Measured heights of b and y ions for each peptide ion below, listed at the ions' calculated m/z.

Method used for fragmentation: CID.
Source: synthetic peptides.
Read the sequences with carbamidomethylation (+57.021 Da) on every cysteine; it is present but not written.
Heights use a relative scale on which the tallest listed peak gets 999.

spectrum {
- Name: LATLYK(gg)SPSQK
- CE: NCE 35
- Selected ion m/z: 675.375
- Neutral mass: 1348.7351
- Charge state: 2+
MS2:
275.171|20 "y2";
286.176|140 "b3";
362.203|50 "y3";
394.717|20 "y6++";
399.260|60 "b4";
459.256|440 "y4";
476.248|140 "y7++";
532.790|160 "y8++";
546.288|999 "y5";
562.324|150 "b5";
583.314|859 "y9++";
602.322|20 "b10++";
618.833|370 "y10++";
788.426|739 "y6";
804.461|679 "b6";
891.493|320 "b7";
951.489|809 "y7";
988.546|20 "b8";
1064.573|160 "y8";
1075.578|30 "b9";
1165.621|70 "y9";
1203.637|100 "b10"
}

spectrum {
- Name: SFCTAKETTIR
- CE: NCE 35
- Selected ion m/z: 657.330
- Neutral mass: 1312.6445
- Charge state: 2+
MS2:
235.108|80 "b2";
288.203|40 "y2";
389.251|80 "y3";
395.138|90 "b3";
460.264|70 "y8++";
490.298|330 "y4";
496.186|30 "b4";
513.732|10 "b9++";
540.279|999 "y9++";
567.223|50 "b5";
613.814|90 "y10++";
619.341|559 "y5";
695.318|10 "b6";
747.436|529 "y6";
818.473|500 "y7";
824.361|130 "b7";
919.521|539 "y8";
925.408|40 "b8";
1026.456|10 "b9";
1079.551|290 "y9";
1139.540|50 "b10"
}

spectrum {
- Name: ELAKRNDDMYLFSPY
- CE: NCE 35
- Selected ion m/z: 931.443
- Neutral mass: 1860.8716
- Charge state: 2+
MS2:
279.134|310 "y2";
366.166|230 "y3";
442.266|10 "b4";
513.234|40 "y4";
537.256|20 "b9++";
598.367|40 "b5";
618.788|50 "b10++";
626.318|50 "y5";
675.330|80 "b11++";
710.814|90 "y11++";
712.410|60 "b6";
748.864|300 "b12++";
774.861|230 "y12++";
789.382|70 "y6";
792.380|999 "b13++";
810.380|120 "y13++";
827.437|350 "b7";
840.906|829 "b14++";
866.922|110 "y14++";
920.422|40 "y7";
942.464|350 "b8";
1035.449|50 "y8";
1073.504|170 "b9";
1236.568|330 "b10";
1349.652|450 "b11";
1420.620|40 "y11";
1496.720|589 "b12";
1548.715|40 "y12";
1583.752|529 "b13";
1619.752|20 "y13";
1680.805|40 "b14"
}

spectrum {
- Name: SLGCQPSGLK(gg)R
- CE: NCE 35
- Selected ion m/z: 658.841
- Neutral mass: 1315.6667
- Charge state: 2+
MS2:
201.123|20 "b2";
258.145|20 "b3";
386.227|30 "y6++";
417.257|90 "y2";
418.175|50 "b4";
450.257|20 "y7++";
530.341|100 "y3";
546.234|130 "b5";
558.783|460 "y9++";
587.362|90 "y4";
615.325|30 "y10++";
643.287|10 "b6";
674.394|40 "y5";
730.319|20 "b7";
771.447|999 "y6";
899.506|150 "y7";
900.424|60 "b9";
1059.536|10 "y8";
1116.558|50 "y9";
1142.562|60 "b10"
}

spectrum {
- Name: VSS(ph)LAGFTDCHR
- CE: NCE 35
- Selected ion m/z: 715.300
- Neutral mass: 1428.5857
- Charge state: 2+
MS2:
312.178|50 "y2";
354.106|20 "b3";
418.179|30 "y6++";
446.690|140 "y7++";
467.190|10 "b4";
472.209|380 "y3";
482.209|130 "y8++";
538.227|10 "b5";
538.751|999 "y9++";
587.235|440 "y4";
622.250|729 "y10++";
628.244|30 "b11++";
665.766|20 "y11++";
688.283|689 "y5";
835.352|210 "y6";
843.365|30 "b8";
892.373|959 "y7";
958.392|80 "b9";
963.410|490 "y8";
1076.494|290 "y9";
1255.481|50 "b11"
}

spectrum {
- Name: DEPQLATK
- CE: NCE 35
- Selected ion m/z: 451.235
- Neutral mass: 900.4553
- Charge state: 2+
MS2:
147.113|30 "y1";
216.644|210 "y4++";
245.077|400 "b2";
248.160|40 "y2";
319.198|30 "y3";
329.200|759 "y6++";
393.721|20 "y7++";
432.282|410 "y4";
470.188|50 "b4";
560.340|20 "y5";
583.272|80 "b5";
654.309|50 "b6";
657.393|999 "y6";
755.357|40 "b7"
}

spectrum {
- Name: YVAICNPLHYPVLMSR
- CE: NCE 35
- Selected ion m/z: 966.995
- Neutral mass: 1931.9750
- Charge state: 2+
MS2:
334.176|80 "b3";
393.191|70 "y3";
447.260|30 "b4";
501.763|20 "y8++";
506.276|90 "y4";
605.344|50 "y5";
606.832|40 "y10++";
607.291|50 "b5";
616.300|20 "b10++";
663.853|70 "y11++";
664.826|20 "b11++";
702.397|999 "y6";
721.334|40 "b6";
743.868|260 "y12++";
800.410|160 "y13++";
818.387|70 "b7";
836.423|679 "b14++";
865.460|959 "y7";
879.939|30 "b15++";
885.463|110 "y15++";
931.471|120 "b8";
1002.519|509 "y8";
1068.530|529 "b9";
1115.603|100 "y9";
1212.656|759 "y10";
1231.593|639 "b10";
1326.699|300 "y11";
1328.646|20 "b11";
1427.714|90 "b12";
1486.729|290 "y12";
1540.798|60 "b13";
1599.813|30 "y13";
1670.851|40 "y14";
1671.839|90 "b14";
1758.871|30 "b15"
}

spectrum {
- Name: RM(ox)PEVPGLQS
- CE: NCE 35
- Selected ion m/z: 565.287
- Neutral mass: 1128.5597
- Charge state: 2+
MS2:
234.108|70 "y2";
304.144|20 "b2";
448.737|280 "b8++";
501.267|699 "y5";
512.766|869 "b9++";
530.239|40 "b4";
600.335|30 "y6";
629.308|999 "b5";
783.382|30 "b7";
826.430|30 "y8";
896.466|210 "b8"
}

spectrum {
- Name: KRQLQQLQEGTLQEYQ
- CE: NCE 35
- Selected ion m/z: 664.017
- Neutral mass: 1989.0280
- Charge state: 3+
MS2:
310.140|50 "y2";
439.182|10 "y3";
448.277|20 "b7++";
512.307|20 "b8++";
567.241|20 "y4";
576.828|20 "b9++";
655.862|30 "b11++";
712.404|70 "b12++";
776.434|160 "b13++";
840.955|519 "b14++";
922.487|999 "b15++";
931.474|10 "y15++"
}

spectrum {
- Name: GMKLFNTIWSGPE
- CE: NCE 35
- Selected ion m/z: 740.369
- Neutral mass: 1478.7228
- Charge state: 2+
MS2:
245.113|264 "y2";
302.135|220 "y3";
317.164|29 "b3";
389.167|250 "y4";
430.248|118 "b4";
546.289|29 "b9++";
575.246|999 "y5";
577.317|323 "b5";
589.805|29 "b10++";
618.316|88 "b11++";
646.338|118 "y11++";
666.842|118 "b12++";
688.330|397 "y6";
691.360|191 "b6";
711.858|88 "y12++";
789.378|162 "y7";
792.407|176 "b7";
903.421|309 "y8";
905.491|970 "b8";
1050.489|132 "y9";
1091.571|426 "b9";
1163.573|176 "y10";
1178.603|264 "b10";
1235.624|220 "b11";
1291.668|29 "y11"
}

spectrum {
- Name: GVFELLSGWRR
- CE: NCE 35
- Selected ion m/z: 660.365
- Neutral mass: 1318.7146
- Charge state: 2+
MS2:
304.166|70 "b3";
331.220|40 "y2";
387.722|50 "y6++";
433.208|100 "b4";
444.264|370 "y7++";
508.785|50 "y8++";
517.299|30 "y3";
546.292|120 "b5";
573.309|70 "b10++";
574.321|140 "y4";
582.320|180 "y9++";
631.854|999 "y10++";
746.408|40 "b7";
774.437|70 "y6";
803.430|20 "b8";
887.521|40 "y7";
989.509|40 "b9";
1016.564|30 "y8";
1145.610|310 "b10";
1163.632|170 "y9"
}

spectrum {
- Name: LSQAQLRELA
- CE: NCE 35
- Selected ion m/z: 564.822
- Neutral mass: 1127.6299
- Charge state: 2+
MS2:
201.123|20 "b2";
203.139|40 "y2";
329.182|40 "b3";
332.182|20 "y3";
399.235|40 "b7++";
400.219|60 "b4";
400.735|20 "y7++";
463.756|420 "b8++";
464.764|150 "y8++";
488.283|190 "y4";
508.280|70 "y9++";
520.298|999 "b9++";
528.278|160 "b5";
601.367|170 "y5";
641.362|70 "b6";
729.425|130 "y6";
797.463|110 "b7";
800.462|130 "y7";
926.505|410 "b8";
928.521|40 "y8";
1015.553|20 "y9"
}

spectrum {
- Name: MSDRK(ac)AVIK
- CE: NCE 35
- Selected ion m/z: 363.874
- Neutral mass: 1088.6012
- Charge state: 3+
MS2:
147.113|10 "y1";
219.080|10 "b2";
378.758|20 "y6++";
415.713|10 "b7++";
430.302|10 "y4";
436.272|130 "y7++";
479.788|999 "y8++"
}

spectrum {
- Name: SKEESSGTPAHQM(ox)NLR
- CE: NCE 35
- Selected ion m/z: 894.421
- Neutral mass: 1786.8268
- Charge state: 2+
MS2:
402.246|22 "y3";
474.219|65 "b4";
491.748|22 "y8++";
549.281|43 "y4";
614.299|22 "y11++";
648.284|43 "b6";
677.340|130 "y5";
705.305|22 "b7";
722.336|87 "y13++";
750.823|130 "b14++";
786.857|43 "y14++";
806.353|282 "b8";
807.365|109 "b15++";
814.399|195 "y6";
850.905|65 "y15++";
885.436|673 "y7";
974.443|87 "b10";
982.489|999 "y8";
1083.536|130 "y9";
1111.501|152 "b11";
1140.558|109 "y10";
1227.590|109 "y11";
1239.560|65 "b12";
1314.622|65 "y12";
1443.665|43 "y13";
1613.722|43 "b15"
}